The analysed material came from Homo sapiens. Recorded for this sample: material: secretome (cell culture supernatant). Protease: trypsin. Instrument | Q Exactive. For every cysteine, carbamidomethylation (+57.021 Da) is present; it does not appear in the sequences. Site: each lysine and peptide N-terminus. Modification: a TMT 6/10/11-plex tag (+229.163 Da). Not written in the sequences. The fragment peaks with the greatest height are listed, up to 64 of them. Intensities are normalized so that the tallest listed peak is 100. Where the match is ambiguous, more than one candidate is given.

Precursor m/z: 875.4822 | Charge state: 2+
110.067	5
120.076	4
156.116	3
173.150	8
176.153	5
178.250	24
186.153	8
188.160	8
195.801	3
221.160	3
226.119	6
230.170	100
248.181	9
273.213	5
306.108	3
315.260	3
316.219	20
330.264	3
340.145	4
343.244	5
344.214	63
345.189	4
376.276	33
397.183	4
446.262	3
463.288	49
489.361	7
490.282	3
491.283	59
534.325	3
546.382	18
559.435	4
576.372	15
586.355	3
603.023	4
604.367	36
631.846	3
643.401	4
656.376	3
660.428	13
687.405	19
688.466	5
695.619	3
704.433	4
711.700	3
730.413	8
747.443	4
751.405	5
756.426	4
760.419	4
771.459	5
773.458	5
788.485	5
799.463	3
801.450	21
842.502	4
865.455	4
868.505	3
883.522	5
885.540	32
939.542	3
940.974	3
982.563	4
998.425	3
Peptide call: NFLM(+15.99)NPQNGLK
Assignment confidence: 90%
Other possibilities: -
Mods: oxidation on M4
Molecular formula: C72[13C]8H130N18[15N]2O21S
Matched intensity: 74%
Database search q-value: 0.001
Protein match: Ubiquitin-like domain-containing CTD phosphatase 1 (UBLCP1, Q8WVY7)
Residues: 257-267
Measured neutral mass: 1748.950 Da
Interpreted peaks: 376.276 -> y1; 489.361 -> y2; 546.382 -> y3; 660.428 -> y4; 788.485 -> y5; 885.540 -> y6; 344.214 -> b1; 491.283 -> b2; 604.367 -> b3; 751.405 -> b4; 865.455 -> b5; 643.401 -> y4-17; 771.459 -> y5-17; 868.505 -> y6-17; 982.563 -> y7-17; 586.355 -> b3-18; 687.405 -> b4-64; 801.450 -> b5-64; 316.219 -> a1; 463.288 -> a2; 576.372 -> a3; 226.119 -> int. PQ; 397.183 -> int. PQNG; 230.170 -> tag ion